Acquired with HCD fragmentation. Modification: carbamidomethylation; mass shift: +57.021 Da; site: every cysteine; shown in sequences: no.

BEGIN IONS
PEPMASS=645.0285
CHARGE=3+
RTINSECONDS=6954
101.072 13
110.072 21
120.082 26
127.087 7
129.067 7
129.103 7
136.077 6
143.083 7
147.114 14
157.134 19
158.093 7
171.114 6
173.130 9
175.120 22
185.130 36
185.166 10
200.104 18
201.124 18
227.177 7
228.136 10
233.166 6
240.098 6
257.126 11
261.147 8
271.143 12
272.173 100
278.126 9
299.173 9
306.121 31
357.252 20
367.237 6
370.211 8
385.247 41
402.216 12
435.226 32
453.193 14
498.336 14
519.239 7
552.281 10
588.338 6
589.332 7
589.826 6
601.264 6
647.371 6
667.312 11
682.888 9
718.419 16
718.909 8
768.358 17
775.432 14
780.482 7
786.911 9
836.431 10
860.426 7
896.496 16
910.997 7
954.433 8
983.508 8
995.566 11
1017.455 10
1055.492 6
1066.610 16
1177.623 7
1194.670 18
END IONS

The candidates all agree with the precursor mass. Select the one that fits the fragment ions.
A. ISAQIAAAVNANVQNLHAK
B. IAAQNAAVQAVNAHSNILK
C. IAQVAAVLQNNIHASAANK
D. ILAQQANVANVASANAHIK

Candidate B, IAAQNAAVQAVNAHSNILK. b and y ions matched in the spectrum: 2 for A, 9 for B, 2 for C and 3 for D.

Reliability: 99%
What each peak is: 101.072 imm. Q, 110.072 imm. H, 129.103 y1-H2O+, 147.114 y1+, 157.134 a2+, 185.130 b2+, 257.126 int(NAA), 271.143 int(AAQ), 299.173 int(AVQ), 370.211 int(AAVQ), 552.281 b6-NH3+, 589.332 y11-NH3++, 647.371 y12++, 682.888 y13++, 718.419 y14++, 775.432 y15++, 896.496 y8+, 995.566 y9+, 1066.610 y10+, 1177.623 y11-NH3+, 1194.670 y11+